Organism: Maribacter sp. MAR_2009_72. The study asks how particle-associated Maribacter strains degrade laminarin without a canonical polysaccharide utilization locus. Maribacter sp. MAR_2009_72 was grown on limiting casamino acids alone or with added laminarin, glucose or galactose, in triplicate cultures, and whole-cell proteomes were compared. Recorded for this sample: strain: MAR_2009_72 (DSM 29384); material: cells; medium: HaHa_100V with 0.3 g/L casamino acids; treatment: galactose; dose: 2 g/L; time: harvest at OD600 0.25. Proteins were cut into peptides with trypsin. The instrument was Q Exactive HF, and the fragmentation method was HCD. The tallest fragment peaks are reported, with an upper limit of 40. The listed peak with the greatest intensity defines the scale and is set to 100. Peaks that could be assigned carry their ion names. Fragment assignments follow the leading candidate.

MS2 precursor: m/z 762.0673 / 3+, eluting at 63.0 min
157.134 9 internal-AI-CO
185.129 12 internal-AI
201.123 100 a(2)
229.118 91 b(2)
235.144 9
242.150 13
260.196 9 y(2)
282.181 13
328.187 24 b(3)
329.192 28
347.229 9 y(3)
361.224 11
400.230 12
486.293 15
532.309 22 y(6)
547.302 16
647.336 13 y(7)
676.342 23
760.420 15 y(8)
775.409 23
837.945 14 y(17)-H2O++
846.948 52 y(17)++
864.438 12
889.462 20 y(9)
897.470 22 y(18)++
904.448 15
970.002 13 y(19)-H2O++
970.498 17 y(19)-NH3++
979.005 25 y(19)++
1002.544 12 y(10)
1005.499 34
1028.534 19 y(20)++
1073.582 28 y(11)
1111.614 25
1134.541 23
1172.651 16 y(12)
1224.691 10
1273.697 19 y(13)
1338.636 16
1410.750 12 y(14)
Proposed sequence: DLVYTPNAHTVAIELDGGASLK
Confidence in the match: high, 99%
Other candidates: none
Modified residues: none
Calculated monoisotopic mass: 2283.1747 Da
Mass error: +2.4 ppm
Bond coverage: 15 of 21
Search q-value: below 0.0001
Order not shown by the fragments: D1-L2, P6-A8, G17-A19, L21-K22